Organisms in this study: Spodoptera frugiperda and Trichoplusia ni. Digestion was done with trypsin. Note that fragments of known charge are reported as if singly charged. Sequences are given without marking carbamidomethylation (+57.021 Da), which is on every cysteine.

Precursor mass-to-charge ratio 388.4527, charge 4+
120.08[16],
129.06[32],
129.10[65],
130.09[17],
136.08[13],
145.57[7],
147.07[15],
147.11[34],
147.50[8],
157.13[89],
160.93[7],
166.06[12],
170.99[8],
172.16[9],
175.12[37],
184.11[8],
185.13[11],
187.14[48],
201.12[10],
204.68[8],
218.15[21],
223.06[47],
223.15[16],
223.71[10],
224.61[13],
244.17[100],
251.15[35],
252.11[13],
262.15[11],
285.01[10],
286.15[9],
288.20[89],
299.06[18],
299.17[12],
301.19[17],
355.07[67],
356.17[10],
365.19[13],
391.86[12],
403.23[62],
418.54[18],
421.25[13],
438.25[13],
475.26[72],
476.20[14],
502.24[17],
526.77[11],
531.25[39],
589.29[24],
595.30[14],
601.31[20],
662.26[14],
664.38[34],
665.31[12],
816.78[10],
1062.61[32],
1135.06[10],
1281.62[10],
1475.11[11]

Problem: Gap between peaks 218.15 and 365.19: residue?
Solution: gap=147.04; residue=methionine (M) with oxidation; residue mass=147.04

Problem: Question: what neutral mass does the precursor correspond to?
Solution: It is 1549.782 Da, since (m/z − 1.00728) × 4 gives that value.

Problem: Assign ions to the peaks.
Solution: [(147.11, "y1 +K"), (218.15, "y2 +A"), (365.19, "y3 +M(ox)"), (502.24, "y4 +H"), (665.31, "y5 +Y"), (418.54, "y10³⁺"), (185.13, "b2 +AL"), (129.10, "y1-H2O"), (130.09, "y1-NH3"), (201.12, "y2-NH3"), (301.19, "y3-CH4SO"), (601.31, "y5-CH4SO"), (157.13, "a2"), (136.08, "immonium Y")]

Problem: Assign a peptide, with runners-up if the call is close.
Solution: ALLHNSHLYHM(ox)AK (confident)

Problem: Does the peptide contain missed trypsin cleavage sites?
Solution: Zero.

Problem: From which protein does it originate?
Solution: Dihydrolipoyl dehydrogenase (LOC113502406, A0A7E5WGD2, Trichoplusia ni), residues 79 to 91.

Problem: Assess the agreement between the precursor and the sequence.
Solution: We calculate m/z 388.4529, so the error is -0.4 ppm.

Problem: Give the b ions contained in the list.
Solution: b2.